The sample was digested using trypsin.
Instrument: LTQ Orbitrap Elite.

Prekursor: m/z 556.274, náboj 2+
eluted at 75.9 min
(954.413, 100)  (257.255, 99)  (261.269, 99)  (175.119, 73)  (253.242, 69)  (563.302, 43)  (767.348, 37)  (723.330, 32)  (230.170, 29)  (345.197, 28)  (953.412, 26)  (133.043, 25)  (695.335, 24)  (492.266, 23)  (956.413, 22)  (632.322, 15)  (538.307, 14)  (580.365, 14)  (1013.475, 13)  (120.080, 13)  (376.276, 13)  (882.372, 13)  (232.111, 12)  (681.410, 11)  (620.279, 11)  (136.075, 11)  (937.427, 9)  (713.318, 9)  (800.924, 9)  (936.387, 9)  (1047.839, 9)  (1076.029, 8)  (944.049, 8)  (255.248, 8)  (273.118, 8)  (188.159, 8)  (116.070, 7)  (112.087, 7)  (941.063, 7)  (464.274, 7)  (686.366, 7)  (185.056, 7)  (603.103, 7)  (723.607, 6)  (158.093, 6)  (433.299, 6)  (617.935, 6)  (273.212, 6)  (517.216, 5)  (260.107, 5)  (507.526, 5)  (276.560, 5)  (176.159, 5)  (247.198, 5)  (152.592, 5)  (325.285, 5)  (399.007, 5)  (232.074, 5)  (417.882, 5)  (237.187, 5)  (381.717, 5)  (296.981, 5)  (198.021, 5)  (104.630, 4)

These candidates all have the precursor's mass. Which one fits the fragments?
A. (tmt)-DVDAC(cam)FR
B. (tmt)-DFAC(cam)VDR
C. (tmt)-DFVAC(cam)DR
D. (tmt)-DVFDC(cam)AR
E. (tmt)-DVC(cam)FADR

B
Number of matched b and y ions: 4 for A, 8 for B, 6 for C, 4 for D and 4 for E.

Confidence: good, 90%
Fragment ions:
imm(R-NH3): 112.09
imm(F): 120.08
imm(C(cam)): 133.04
y1-NH3: 158.09
y1: 175.12
whole tag: 230.17
y2-NH3: 273.12
b1: 345.20
a2: 464.27
b2: 492.27
b3: 563.30
y5: 620.28
a4: 695.34
b4: 723.33
y6: 767.35
b6: 937.43